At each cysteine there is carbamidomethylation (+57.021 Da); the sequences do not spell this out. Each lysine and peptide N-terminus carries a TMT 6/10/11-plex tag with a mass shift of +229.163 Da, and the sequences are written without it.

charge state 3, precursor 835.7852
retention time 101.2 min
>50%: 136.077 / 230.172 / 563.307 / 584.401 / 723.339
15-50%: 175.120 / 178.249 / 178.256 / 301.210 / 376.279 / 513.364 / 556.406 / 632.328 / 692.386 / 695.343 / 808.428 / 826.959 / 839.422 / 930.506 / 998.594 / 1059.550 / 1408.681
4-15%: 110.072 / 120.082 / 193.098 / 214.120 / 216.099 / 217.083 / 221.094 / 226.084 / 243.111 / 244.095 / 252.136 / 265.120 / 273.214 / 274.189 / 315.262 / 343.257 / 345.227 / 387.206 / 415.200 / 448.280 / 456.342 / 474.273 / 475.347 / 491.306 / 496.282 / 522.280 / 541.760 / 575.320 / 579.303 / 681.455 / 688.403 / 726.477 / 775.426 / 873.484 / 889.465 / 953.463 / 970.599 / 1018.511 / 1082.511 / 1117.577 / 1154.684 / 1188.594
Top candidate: LIGAPPGYVGYEEGGQLTEAVR
Match confidence: 99%
Alternatives: n/a
PTMs: only the fixed ones
Elemental formula: C110[13C]4H178N27[15N]O35
Theoretical neutral mass: 2504.3114 Da
Precursor error: +8.9 ppm
Backbone bonds with an ion: 18 of 21
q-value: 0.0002
Taxon: Desulfitobacterium hafniense
Measured neutral mass: 2504.334 Da
Assignments: 584.401: b4, 230.172: tag ion, 136.077: imm Y, 930.506: y9, 513.364: b3, 175.120: y1, 1059.550: y10, 998.594: b8, 556.406: a4, 1408.681: y13, 244.095: EGG internal, 1188.594: y11, 345.227: y3, 252.136: PPG internal, 343.257: b1, 575.320: y5, 456.342: b2, 688.403: y6, 873.484: y8, 226.084: EGG-H2O internal, 970.599: a8, 315.262: a1, 681.455: b5, 1154.684: b10, 415.200: PPGY internal, 274.189: y2, 474.273: y4, 243.111: GGQ internal

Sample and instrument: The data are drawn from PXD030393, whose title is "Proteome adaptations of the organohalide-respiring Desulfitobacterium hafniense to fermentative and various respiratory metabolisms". The material is from Desulfitobacterium hafniense DCB-2. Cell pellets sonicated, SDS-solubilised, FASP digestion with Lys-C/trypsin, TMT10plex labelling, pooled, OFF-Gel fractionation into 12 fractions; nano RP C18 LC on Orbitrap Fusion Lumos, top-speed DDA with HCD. The sample: strain: DCB-2; material: cells; extract: OFF-Gel peptide fraction; fraction: 01. Proteins were cut into peptides with trypsin. Spectra were acquired by HCD fragmentation; the instrument was Orbitrap Fusion Lumos.